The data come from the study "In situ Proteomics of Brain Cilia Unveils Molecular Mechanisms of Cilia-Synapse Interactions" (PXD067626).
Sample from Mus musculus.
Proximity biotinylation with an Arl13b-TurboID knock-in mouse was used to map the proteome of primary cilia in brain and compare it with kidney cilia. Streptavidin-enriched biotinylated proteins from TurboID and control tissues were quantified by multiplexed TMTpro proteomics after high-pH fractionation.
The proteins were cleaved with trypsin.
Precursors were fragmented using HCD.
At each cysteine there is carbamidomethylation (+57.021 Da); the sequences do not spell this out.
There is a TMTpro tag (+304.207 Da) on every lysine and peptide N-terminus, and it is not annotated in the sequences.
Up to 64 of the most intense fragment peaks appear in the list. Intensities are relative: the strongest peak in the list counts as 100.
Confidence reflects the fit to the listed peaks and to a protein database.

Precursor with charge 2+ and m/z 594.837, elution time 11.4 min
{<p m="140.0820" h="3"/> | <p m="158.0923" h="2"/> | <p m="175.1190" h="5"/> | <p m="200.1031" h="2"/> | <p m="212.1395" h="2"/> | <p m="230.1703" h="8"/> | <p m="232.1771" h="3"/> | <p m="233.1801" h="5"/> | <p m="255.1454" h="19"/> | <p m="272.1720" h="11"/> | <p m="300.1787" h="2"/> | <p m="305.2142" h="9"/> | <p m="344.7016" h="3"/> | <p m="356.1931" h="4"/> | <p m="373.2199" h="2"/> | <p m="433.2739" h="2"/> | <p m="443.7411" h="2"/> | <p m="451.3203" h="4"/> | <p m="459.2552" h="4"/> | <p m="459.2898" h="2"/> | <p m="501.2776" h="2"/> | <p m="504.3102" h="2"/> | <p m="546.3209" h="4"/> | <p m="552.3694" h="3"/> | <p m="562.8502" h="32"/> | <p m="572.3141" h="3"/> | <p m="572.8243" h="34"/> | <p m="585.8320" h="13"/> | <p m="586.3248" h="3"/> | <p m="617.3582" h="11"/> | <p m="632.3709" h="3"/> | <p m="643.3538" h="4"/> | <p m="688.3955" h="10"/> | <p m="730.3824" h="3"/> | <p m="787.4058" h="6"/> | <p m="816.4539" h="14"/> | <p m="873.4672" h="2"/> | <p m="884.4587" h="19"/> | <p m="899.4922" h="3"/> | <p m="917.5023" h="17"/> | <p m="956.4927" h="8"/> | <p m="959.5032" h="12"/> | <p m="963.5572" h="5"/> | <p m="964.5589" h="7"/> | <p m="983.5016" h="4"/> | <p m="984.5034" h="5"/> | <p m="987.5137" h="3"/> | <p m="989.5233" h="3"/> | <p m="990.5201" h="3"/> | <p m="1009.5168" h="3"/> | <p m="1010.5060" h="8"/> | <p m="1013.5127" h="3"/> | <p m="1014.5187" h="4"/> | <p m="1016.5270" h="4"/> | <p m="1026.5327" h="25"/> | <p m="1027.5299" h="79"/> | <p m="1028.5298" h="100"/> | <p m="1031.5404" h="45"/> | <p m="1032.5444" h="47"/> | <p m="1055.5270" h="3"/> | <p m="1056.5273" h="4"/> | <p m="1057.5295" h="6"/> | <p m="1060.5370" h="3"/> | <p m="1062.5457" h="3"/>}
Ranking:
* PGSAAQTPR | 99%
Molecular formula: C44[13C]7H86N14[15N]2O16 | Monoisotopic mass: 1187.6583 Da | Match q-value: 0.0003 | Source protein: Dihydropyrimidinase-related protein 1 (Crmp1, Q6P1J1) | Taxon: Mus musculus | Neutral mass: 1187.659 Da | Order not fixed by the main ion series: none
Interpreted peaks: 255.1454 y2-NH3; 917.5023 b7; 816.4539 b6; 585.8320 p-H2O^2; 617.3582 b4; 272.1720 y2; 688.3955 b5; 305.2142 whole tag; 787.4058 y8; 175.1190 y1; 546.3209 b3; 356.1931 y3-NH3; 643.3538 y6; 730.3824 y7; 572.3141 y5; 586.3248 p-NH3^2; 899.4922 b7-H2O; 373.2199 y3; 158.0923 y1-NH3; 459.2898 b2; 501.2776 y4